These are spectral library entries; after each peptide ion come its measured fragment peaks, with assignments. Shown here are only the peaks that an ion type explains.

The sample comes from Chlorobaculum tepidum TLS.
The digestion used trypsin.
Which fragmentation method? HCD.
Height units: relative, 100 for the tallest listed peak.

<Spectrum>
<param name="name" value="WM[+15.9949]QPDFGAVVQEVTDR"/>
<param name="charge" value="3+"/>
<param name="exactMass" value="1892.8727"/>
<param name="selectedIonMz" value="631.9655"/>
<x>183.113 201.123 228.134 258.108 270.180 272.134 273.120 290.145 330.165 334.121 339.166 357.177 365.180 391.194 462.180 488.213 490.262 587.283 601.294 619.305 674.259 729.351 730.338 747.363 846.431 861.318 878.349 885.385 921.397 931.371 932.366 945.499 949.386 1048.454</x>
<height>7 10 18 7 5 5 6 9 5 11 9 14 17 30 16 8 40 8 9 56 16 13 26 100 75 7 32 7 8 6 8 17 57 25</height>
<assignment>"internal VT-H2O" "internal VT" "internal VQ" "internal QE" "internal AVV" "y2-H2O" "y2-NH3" "y2" "internal EVT" "b2" "internal VQE-H2O" "internal VQE" "y6-H2O²⁺" "y3" "b3" "internal QPDF" "y4" "internal PDFGAV" "y5-H2O" "y5" "b5" "y6-H2O" "y6-NH3" "y6" "y7" "b7-NH3" "b7" "b8-CH4SO" "a8" "b8-H2O" "b8-NH3" "y8" "b8" "b9"</assignment>
</Spectrum>
Posterior probability: 99%

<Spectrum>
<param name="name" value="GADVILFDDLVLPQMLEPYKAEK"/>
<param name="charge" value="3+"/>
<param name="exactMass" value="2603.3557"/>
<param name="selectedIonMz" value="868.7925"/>
<x>185.165 187.108 199.180 201.123 211.145 213.160 215.101 226.118 227.175 229.118 233.164 244.092 261.123 261.159 292.165 315.166 328.186 343.161 344.145 347.193 357.157 378.130 389.218 428.250 443.213 456.245 491.213 569.327 589.302 599.286 667.344 735.403 864.445 977.530 1108.569 1315.681 1316.653 1333.681 1446.763 1545.835</x>
<height>12 16 9 7 6 9 5 13 7 12 8 66 5 5 8 35 17 35 19 6 7 22 12 9 14 16 17 5 6 12 18 55 10 7 13 6 5 100 32 10</height>
<assignment>"internal VI-CO" "internal DV-CO" "internal IL-CO" "internal DL-CO" "internal LP" "internal VI" "internal DV" "internal PQ" "internal IL" "internal DL" "internal LF-CO" "b3" "internal PY" "internal LF" "internal YK" "a4" "internal DVI" "b4" "internal DDL" "y3" "internal PQM" "internal FDD" "internal PYK" "a5" "internal DDLV" "b5" "internal LFDD" "b6" "internal PYKAE" "internal PQMLE" "y11²⁺" "y6" "y7" "y8" "y9" "y11-H2O" "y11-NH3" "y11" "y12" "y13"</assignment>
</Spectrum>
Posterior probability: 99%

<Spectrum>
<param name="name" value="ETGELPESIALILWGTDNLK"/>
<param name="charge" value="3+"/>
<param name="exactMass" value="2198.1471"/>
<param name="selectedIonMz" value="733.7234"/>
<x>187.071 199.108 199.180 201.123 213.087 227.102 227.176 243.134 288.119 296.125 300.155 314.135 340.187 374.241 399.151 408.696 417.160 427.219 489.267 498.256 512.235 530.245 590.314 611.338 629.326 647.336 815.404 816.394 825.359 833.415 843.374 938.442 946.498 1009.481 1027.492 1059.583 1122.557 1140.579 1172.666 1243.708</x>
<height>30 10 10 10 7 18 6 16 7 8 9 18 10 14 25 7 10 10 8 16 9 8 18 17 9 84 12 10 15 100 18 7 46 8 34 25 10 19 8 11</height>
<assignment>"internal GE" "internal PE-CO" "internal LI-CO" "internal SI" "b2-H2O" "internal PE" "internal LI" "internal EL" "b3" "internal PES-H2O" "internal GEL" "internal PES" "internal ELP" "y3" "b4-H2O" "y7-NH3²⁺" "b4" "internal LPES" "y4" "internal PESIA" "b5-H2O" "b5" "y5" "internal PESIAL" "y6-H2O" "y6" "y7-H2O" "y7-NH3" "b8-H2O" "y7" "b8" "b9-H2O" "y8" "b10-H2O" "b10" "y9" "b11-H2O" "b11" "y10" "y11"</assignment>
</Spectrum>
Posterior probability: 99%

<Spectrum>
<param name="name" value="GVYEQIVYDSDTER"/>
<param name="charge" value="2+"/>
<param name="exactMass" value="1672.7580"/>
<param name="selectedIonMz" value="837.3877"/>
<x>185.165 213.160 265.119 293.114 304.160 320.162 392.183 405.212 421.173 607.271 722.299 885.363 984.432 1097.518 1208.538 1225.574 1354.620</x>
<height>9 13 17 27 8 18 9 39 23 60 25 62 100 56 13 32 17</height>
<assignment>"internal IV-CO" "internal IV" "internal YE-CO" "internal YE" "y2" "b3" "internal VYE" "y3" "internal YEQ" "y5" "y6" "y7" "y8" "y9" "y10-NH3" "y10" "y11"</assignment>
</Spectrum>
Posterior probability: 99%

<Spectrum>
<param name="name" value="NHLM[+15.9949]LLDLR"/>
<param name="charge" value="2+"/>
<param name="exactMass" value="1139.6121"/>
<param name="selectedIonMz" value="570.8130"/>
<x>201.123 223.156 224.114 229.118 235.082 251.151 252.109 271.177 288.203 347.182 348.166 365.193 403.230 481.794 495.203 512.229 513.791 516.314 538.814 562.299 625.312 629.397 712.435 738.399 776.434 789.426 825.519 836.399 853.424 889.518</x>
<height>3 3 7 2 30 4 53 4 100 3 6 23 4 5 3 7 6 2 8 9 4 9 31 2 18 8 33 3 13 23</height>
<assignment>"internal LD-CO" "internal HL-CO" "a2" "internal LD" "b2-NH3" "internal HL" "b2" "y2-NH3" "y2" "b3-H2O" "b3-NH3" "b3" "y3" "y8-CH4SO²⁺" "b4-NH3" "b4" "y8²⁺" "y4" "parent-CH4SO²⁺" "parent-NH3²⁺" "b5" "y5" "y6-CH4SO" "b6" "y6" "b7-CH4SO" "y7-CH4SO" "b7-NH3" "b7" "y7"</assignment>
</Spectrum>
Posterior probability: 99%